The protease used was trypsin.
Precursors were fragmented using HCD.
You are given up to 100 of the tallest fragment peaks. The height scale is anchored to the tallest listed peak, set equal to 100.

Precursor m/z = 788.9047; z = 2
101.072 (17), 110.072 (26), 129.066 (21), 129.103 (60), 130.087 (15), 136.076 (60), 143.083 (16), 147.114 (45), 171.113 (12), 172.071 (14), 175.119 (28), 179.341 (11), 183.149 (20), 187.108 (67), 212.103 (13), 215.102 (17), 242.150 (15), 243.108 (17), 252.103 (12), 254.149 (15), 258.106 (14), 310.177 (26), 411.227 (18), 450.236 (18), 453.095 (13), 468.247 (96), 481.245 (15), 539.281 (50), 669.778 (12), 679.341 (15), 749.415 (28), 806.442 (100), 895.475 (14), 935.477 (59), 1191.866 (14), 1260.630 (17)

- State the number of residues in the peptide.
  It contains 17 residues.

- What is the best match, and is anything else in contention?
  AGLGGGTQEGPLAGTYK - high, 99%

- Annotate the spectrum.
  a2	101.072
b2	129.066
y1-H2O	129.103
y1-NH3	130.087
immonium Y	136.076
y1	147.114
GL internal	171.113
GGG internal	172.071
b3	242.150
QE internal	258.106
y2	310.177
y3	411.227
y4-H2O	450.236
y4	468.247
y5	539.281
y7	749.415
y8	806.442
y9	935.477
y13-H2O	1260.630